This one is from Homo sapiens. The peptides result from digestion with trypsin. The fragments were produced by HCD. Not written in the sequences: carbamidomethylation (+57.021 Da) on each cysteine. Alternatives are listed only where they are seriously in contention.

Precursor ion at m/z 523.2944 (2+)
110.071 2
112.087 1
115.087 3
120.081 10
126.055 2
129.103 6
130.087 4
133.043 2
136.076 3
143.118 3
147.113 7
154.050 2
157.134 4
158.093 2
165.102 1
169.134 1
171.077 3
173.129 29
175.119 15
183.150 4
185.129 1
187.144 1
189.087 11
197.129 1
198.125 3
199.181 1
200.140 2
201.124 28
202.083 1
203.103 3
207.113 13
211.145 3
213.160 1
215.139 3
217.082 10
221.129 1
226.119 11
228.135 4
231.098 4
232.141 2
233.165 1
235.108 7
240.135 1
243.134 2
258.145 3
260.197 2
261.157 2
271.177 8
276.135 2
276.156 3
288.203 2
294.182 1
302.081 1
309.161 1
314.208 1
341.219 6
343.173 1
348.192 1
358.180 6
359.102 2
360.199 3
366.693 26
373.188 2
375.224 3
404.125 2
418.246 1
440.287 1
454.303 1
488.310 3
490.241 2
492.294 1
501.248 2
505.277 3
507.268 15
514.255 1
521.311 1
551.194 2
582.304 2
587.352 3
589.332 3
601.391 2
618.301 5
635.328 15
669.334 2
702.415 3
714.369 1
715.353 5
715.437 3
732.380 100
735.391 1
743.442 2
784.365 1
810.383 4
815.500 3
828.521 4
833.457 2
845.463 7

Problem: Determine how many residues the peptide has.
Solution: Residues: 9.

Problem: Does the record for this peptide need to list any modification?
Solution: No, nothing to report.

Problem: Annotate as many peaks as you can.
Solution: 112.087 -> imm. R-NH3 | 120.081 -> imm. F | 158.093 -> y1-NH3 | 173.129 -> a2 | 175.119 -> y1 | 183.150 -> int IP-CO | 198.125 -> int PQ-CO | 201.124 -> b2 | 211.145 -> int IP | 226.119 -> int PQ | 232.141 -> y2 | 276.135 -> int QF | 314.208 -> b3 | 343.173 -> y3-NH3 | 358.180 -> y6-NH3++ | 360.199 -> y3 | 366.693 -> y6++ | 373.188 -> int PQF | 490.241 -> y4-NH3 | 501.248 -> int PQFQ | 507.268 -> y4 | 521.311 -> b5-H2O | 618.301 -> y5-NH3 | 635.328 -> y5 | 715.353 -> y6-NH3 | 732.380 -> y6 | 845.463 -> y7

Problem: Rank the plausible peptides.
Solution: SLIPQFQGR (confidence 0.99)

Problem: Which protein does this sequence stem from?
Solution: Integrin alpha-L (ITGAL, P20701), residues 658 to 666.

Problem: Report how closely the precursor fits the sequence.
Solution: The deviation from the calculated m/z of 523.2931 is +2.5 ppm.

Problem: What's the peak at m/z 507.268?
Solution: What appears at m/z 507.268 is y4, namely the last 4 residues (FQGR), charge 1+.

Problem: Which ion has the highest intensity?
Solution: The m/z 732.380 peak is y6, meaning the last 6 residues (PQFQGR), charge 1+.